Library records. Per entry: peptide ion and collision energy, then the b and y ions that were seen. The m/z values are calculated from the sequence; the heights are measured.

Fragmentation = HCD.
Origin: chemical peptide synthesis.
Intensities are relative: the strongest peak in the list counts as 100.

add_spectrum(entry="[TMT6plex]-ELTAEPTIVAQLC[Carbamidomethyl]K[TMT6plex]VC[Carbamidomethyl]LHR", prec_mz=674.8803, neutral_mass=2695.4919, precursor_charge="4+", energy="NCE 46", mass_to_charge=np.array([175.119, 312.178, 359.213, 425.262, 472.297, 521.313, 573.345, 585.293, 601.328, 644.382, 657.870, 684.361, 721.900, 757.418, 773.424, 806.953, 863.495, 870.477, 971.525, 1041.619, 1201.650]), rel=np.array([50, 11, 64, 8, 49, 6, 82, 10, 13, 79, 14, 5, 7, 21, 100, 13, 4, 6, 10, 4, 3]), assignment=["y1", "y2", "b1", "y3", "b2", "y6++", "b3", "y4", "y7++", "b4", "y8++", "y5", "y9++", "y10++", "b5", "y11++", "y12++", "b6", "b7", "y6", "y7"])

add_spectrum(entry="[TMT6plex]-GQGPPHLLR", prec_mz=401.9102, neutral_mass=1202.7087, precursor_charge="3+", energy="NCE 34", mass_to_charge=np.array([175.119, 269.677, 287.192, 288.203, 318.203, 366.729, 395.240, 401.287, 415.250, 458.764, 472.272, 538.346, 569.324, 635.399, 732.452, 789.473]), rel=np.array([11, 3, 3, 6, 5, 5, 1, 21, 16, 1, 100, 20, 2, 34, 1, 1]), assignment=["y1", "y4++", "b1", "y2", "y5++", "y6++", "y7++", "y3", "b2", "b7++", "b3", "y4", "b4", "y5", "y6", "y7"])

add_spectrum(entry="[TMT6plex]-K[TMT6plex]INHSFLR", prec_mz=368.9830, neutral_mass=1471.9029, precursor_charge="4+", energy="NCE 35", mass_to_charge=np.array([175.119, 288.203, 294.218, 317.876, 330.185, 346.887, 350.760, 407.781, 435.271, 476.311, 519.827, 522.303, 587.428, 814.555]), rel=np.array([28, 19, 13, 4, 3, 2, 19, 100, 27, 6, 1, 34, 2, 1]), assignment=["y1", "y2", "b1++", "b4+++", "y5++", "b5+++", "b2++", "b3++", "y3", "b4++", "b5++", "y4", "b1", "b3"])

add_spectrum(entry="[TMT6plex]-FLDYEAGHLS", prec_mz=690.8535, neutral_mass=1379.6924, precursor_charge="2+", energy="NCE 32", mass_to_charge=np.array([110.071, 219.134, 356.193, 377.239, 413.214, 484.251, 490.323, 581.790, 605.350, 638.332, 768.413, 776.357, 897.456, 968.493, 1025.514, 1162.573]), rel=np.array([46, 2, 5, 4, 2, 3, 3, 36, 19, 8, 8, 2, 25, 22, 100, 2]), assignment=["immonium H", "y2", "y3", "b1", "y4", "y5", "b2", "b8++", "b3", "b9++", "b4", "y7", "b5", "b6", "b7", "b8"])

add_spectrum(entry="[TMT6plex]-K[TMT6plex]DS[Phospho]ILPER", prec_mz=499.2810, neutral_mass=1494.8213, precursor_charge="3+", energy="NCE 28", mass_to_charge=np.array([175.119, 294.218, 304.162, 351.731, 401.214, 435.230, 491.772, 514.298, 548.314, 627.382, 661.362, 794.381]), rel=np.array([42, 3, 1, 100, 26, 13, 3, 13, 39, 19, 21, 7]), assignment=["y1", "b1++", "y2", "b2++", "y3", "b3++", "b4++", "y4", "b5++", "y5", "b7++", "y6"])

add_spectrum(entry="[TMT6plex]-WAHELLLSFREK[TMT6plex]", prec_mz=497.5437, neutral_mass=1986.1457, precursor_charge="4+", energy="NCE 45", mass_to_charge=np.array([299.178, 312.676, 331.213, 376.276, 377.198, 404.748, 416.250, 433.740, 448.264, 487.287, 504.806, 505.318, 561.348, 617.890, 624.346, 682.411, 753.388, 866.472, 895.520, 1008.604, 1121.688]), rel=np.array([31, 33, 1, 34, 24, 3, 66, 7, 9, 100, 11, 24, 15, 10, 21, 6, 6, 2, 2, 3, 2]), assignment=["y5+++", "b3++", "y3++", "y1", "b4++", "y4++", "b1", "b5++", "y5++", "b2", "y6++", "y2", "y7++", "y8++", "b3", "y9++", "b4", "b5", "y5", "y6", "y7"])

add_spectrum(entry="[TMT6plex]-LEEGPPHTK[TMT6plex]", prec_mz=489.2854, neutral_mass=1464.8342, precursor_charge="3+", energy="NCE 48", mass_to_charge=np.array([307.695, 343.254, 376.276, 404.748, 472.297, 477.323, 601.339, 614.382, 658.361, 711.435, 755.414]), rel=np.array([4, 28, 26, 1, 62, 51, 45, 15, 100, 9, 2]), assignment=["y3++", "b1", "y1", "y5++", "b2", "y2", "b3", "y3", "b4", "y4", "b5"])

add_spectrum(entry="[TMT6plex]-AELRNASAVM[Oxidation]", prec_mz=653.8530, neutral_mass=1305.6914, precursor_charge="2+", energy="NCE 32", mass_to_charge=np.array([166.053, 265.122, 301.207, 336.159, 407.243, 423.191, 430.250, 442.761, 486.277, 521.796, 543.334, 571.330, 699.435, 877.456, 884.515, 971.547, 1006.499, 1042.584, 1141.653]), rel=np.array([25, 13, 6, 2, 10, 2, 25, 5, 15, 57, 7, 100, 3, 9, 3, 4, 5, 20, 11]), assignment=["y1", "y2", "b1", "y3", "b5++", "y4", "b2", "b6++", "b7++", "b8++", "b3", "b9++", "b4", "y8", "b6", "b7", "y9", "b8", "b9"])

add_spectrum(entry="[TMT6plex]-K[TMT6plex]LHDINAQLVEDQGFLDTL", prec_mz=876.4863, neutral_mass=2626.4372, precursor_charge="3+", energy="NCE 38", mass_to_charge=np.array([132.102, 233.150, 294.218, 348.177, 350.760, 419.289, 476.803, 533.345, 587.428, 590.366, 625.885, 689.914, 700.512, 746.456, 795.990, 837.571, 860.512, 918.025, 952.598, 982.054, 1010.565, 1065.682, 1179.725, 1250.762, 1378.821]), rel=np.array([4, 11, 1, 1, 1, 7, 43, 11, 8, 33, 40, 100, 3, 49, 14, 2, 6, 10, 6, 2, 3, 2, 2, 2, 2]), assignment=["y1", "y2", "b1++", "y3", "b2++", "b3++", "b4++", "b5++", "b1", "b6++", "b7++", "b8++", "b2", "b9++", "b10++", "b3", "b11++", "b12++", "b4", "b13++", "b14++", "b5", "b6", "b7", "b8"])

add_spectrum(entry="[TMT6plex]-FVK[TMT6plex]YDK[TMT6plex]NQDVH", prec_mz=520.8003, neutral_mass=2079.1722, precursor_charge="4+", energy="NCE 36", mass_to_charge=np.array([156.077, 255.145, 377.239, 417.286, 490.309, 528.324, 556.331, 571.010, 609.352, 642.375]), rel=np.array([54, 15, 2, 5, 4, 4, 7, 4, 100, 11]), assignment=["y1", "y2", "b1", "b3++", "b6+++", "b7+++", "b5++", "b8+++", "b9+++", "b10+++"])

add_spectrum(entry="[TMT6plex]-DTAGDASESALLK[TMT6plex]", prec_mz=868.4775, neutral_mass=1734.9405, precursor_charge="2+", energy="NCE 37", mass_to_charge=np.array([345.197, 376.276, 446.245, 489.360, 517.282, 574.303, 602.444, 673.481, 689.330, 760.367, 760.513, 847.399, 889.556, 1047.625, 1063.474, 1134.511, 1162.652, 1247.595, 1290.710, 1360.679, 1391.758]), rel=np.array([57, 81, 29, 45, 24, 14, 25, 14, 100, 24, 23, 17, 9, 29, 25, 35, 4, 23, 6, 9, 8]), assignment=["b1", "y1", "b2", "y2", "b3", "b4", "y3", "y4", "b5", "b6", "y5", "b7", "y6", "y8", "b9", "b10", "y9", "b11", "y11", "b12", "y12"])

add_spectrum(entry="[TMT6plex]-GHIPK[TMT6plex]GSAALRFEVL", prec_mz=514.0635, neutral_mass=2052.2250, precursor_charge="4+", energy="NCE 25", mass_to_charge=np.array([132.102, 212.629, 231.170, 269.171, 331.220, 350.227, 379.238, 402.917, 424.251, 426.596, 506.306, 516.324, 537.335, 544.001, 603.872, 608.361, 641.384, 710.430, 758.956, 776.466, 847.504, 918.541, 1062.594]), rel=np.array([30, 5, 5, 14, 10, 4, 6, 4, 67, 10, 42, 3, 34, 9, 4, 64, 100, 5, 82, 6, 8, 6, 4]), assignment=["y1", "b2++", "y2", "b3++", "b5+++", "b6+++", "b7+++", "b8+++", "b2", "b9+++", "y12+++", "b11+++", "b3", "y13+++", "b8++", "b13+++", "b14+++", "y11++", "y12++", "y6", "y7", "y8", "y10"])